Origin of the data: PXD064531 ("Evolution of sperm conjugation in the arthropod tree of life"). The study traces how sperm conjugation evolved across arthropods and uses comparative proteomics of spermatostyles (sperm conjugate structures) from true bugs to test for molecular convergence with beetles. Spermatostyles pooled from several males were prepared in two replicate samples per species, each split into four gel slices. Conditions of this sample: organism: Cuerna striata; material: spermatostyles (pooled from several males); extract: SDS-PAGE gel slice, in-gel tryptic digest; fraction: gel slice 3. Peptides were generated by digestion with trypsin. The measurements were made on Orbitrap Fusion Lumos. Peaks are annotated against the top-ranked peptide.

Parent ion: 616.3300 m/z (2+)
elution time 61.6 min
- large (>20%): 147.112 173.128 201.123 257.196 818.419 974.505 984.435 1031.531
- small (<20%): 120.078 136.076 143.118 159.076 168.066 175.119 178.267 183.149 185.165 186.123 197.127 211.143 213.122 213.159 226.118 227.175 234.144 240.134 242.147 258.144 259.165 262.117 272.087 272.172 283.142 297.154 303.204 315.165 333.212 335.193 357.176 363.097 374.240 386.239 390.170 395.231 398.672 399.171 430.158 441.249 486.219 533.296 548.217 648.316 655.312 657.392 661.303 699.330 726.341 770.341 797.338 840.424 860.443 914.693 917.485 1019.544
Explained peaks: 147.112 = y1 +K | 234.144 = y2 +S | 333.212 = y3 +V | 533.296 = y5 +AE | 648.316 = y6 +D | 818.419 = y8 +GI | 917.485 = y9 +V | 974.505 = y10 +G | 1031.531 = y11 +G | 201.123 = b2 +SI | 258.144 = b3 +G | 315.165 = b4 +G | 240.134 = b3-H2O | 297.154 = b4-H2O | 173.128 = a2 | 357.176 = int. GIDA
Sequence: SIGGVGIDAEVSK [confident, 99%]
PTMs: none
Molecular formula: C52H90N14O20
Mass error: -0.1 ppm
From protein: dihydrolipoyl dehydrogenase (g.22764, A0A1B6H2C0)
Measured neutral mass: 1230.645 Da
Specificity: one end was not made by the enzyme